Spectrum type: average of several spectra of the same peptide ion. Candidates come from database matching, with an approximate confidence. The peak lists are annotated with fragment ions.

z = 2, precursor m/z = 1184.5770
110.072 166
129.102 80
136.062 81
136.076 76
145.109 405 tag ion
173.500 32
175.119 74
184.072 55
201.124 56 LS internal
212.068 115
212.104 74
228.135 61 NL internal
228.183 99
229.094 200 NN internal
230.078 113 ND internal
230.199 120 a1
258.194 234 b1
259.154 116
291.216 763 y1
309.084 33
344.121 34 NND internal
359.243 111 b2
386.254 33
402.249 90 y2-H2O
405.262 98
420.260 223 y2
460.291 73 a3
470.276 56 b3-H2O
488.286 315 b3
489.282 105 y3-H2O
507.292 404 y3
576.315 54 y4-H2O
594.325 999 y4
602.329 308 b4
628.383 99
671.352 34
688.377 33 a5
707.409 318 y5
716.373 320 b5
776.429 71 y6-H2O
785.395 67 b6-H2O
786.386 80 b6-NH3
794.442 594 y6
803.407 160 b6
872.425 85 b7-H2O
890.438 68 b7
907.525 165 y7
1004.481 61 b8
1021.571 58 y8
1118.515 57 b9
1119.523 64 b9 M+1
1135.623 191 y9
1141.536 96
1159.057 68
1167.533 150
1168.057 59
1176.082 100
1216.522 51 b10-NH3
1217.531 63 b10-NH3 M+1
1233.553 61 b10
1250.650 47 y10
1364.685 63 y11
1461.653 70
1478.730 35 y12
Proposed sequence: [iTRAQ4plex]-LTENNSSNNDNNLSISSEK[iTRAQ4plex]
Chance of being right: 0.99
Mods: an iTRAQ 4-plex tag on the N-terminus and an iTRAQ 4-plex tag on K19
Matched intensity: 80%
Backbone bonds with an ion: 18 of 18
Residues whose order the peaks leave open: none

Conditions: The biological source of the sample is Plasmodium falciparum. Fragmentation method: HCD.